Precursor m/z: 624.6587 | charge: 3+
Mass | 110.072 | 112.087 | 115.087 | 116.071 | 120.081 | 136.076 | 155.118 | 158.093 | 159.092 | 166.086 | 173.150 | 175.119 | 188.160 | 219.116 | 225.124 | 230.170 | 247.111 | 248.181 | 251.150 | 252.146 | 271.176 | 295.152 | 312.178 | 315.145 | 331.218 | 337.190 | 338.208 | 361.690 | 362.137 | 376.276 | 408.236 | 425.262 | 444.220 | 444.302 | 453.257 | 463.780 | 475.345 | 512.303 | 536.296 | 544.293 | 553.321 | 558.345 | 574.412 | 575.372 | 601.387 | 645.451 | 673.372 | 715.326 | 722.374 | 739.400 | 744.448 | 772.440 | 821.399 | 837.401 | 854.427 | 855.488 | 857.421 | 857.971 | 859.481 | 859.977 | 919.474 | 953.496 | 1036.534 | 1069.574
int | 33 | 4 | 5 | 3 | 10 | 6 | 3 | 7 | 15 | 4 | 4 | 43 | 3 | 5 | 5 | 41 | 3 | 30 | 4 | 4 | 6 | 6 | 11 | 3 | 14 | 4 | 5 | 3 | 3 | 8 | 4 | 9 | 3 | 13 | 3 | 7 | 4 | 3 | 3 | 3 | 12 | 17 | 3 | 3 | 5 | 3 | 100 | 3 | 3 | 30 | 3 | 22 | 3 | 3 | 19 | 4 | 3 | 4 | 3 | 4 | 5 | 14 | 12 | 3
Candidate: [TMT6plex]-TLNDVM[Oxidation]VDWQLHR, probability 0.99
Chemical formula: C79[13C]4H131N22[15N]O24S | Calculated monoisotopic mass: 1870.9563 Da | Mass error: -1.1 ppm | Share of listed intensity explained: 74% | Cleavages seen: 12 of 12 | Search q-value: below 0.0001 | From protein: Transcription antitermination protein NusB (nusB, Q8GIR7) | Taxon: Synechococcus elongatus | Neutral mass: 1870.954 Da | Residues whose order the peaks leave open: none
Fragment assignments: b4+ 673.372; y1+ 175.119; whole tag 230.170; Imm-H 110.072; y5+ 739.400; b5+ 772.440; y6+ 854.427; b3+ 558.345; Imm-W 159.092; b1+ 331.218; y7+ 953.496; b2+ 444.302; y4+ 553.321; y8-CH4SO+ 1036.534; y2+ 312.178; y3+ 425.262; y1-NH3+ 158.093; y2-NH3+ 295.152; b6+ 919.474; internal-VM[Oxidation]-CO 219.116; internal-LH 251.150; Imm-R-NH3 112.087; y3-NH3+ 408.236; b8-CH4SO+ 1069.574; y5-NH3+ 722.374; y4-NH3+ 536.296; internal-WQ 315.145; y6-NH3+ 837.401; a5+ 744.448; y5-NH3++ 361.690; internal-DVM[Oxidation] 362.137; internal-VM[Oxidation] 247.111

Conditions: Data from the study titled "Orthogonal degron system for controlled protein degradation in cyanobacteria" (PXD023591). The material is from Synechococcus elongatus PCC 7942 = FACHB-805. Experimental condition: strain: PCC 7942; method: TMT labelling, nanoLC-MS/MS Q Exactive HF-X, HCD DDA; mixed conditions: uninduced, 2 h induced, 4 h induced degron system (3 replicates each). The enzyme used for digestion was trypsin.